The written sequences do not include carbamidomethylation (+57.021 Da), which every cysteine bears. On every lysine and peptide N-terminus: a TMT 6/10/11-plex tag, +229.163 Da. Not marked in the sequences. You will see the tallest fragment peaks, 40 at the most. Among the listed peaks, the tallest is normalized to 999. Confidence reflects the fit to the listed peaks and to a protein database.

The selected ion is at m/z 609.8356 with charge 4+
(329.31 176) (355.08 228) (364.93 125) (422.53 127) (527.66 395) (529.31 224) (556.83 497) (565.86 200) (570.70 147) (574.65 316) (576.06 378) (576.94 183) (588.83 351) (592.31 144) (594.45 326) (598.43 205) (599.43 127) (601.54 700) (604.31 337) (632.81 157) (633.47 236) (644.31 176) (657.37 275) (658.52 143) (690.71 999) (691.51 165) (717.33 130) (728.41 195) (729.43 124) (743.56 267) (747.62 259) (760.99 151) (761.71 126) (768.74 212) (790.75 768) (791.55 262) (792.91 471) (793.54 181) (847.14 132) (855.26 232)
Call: VAEQAESIDNPLHEAAKR (99%)
Modified residues: only the fixed ones; Calculated mass: 2435.3174 Da; Mass error: -1.7 ppm; Observed mass: 2435.313 Da; Specificity: one end was not made by the enzyme
Peaks accounted for:
y10(2+)	690.71
y12(2+)	790.75
y12(3+) or y7(2+)	527.66
y8(2+)	576.06
b4	657.37
y13(2+)	855.26
b3	529.31
b5	728.41
b1	329.31
y9(2+)	632.81
b4 isotope	658.52
y9(3+)	422.53

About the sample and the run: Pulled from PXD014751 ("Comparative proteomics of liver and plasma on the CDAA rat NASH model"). Taxon: Rattus norvegicus. Recorded for this sample: strain: Han Wistar (RjHan:WI); time: 12 weeks on diet; diet: CDAA and CSAA animals mixed in one TMT plex. Protein digestion was performed with trypsin. Recorded with CID fragmentation (instrument: Orbitrap Fusion Lumos). Fragment tolerance: 0.5 m/z.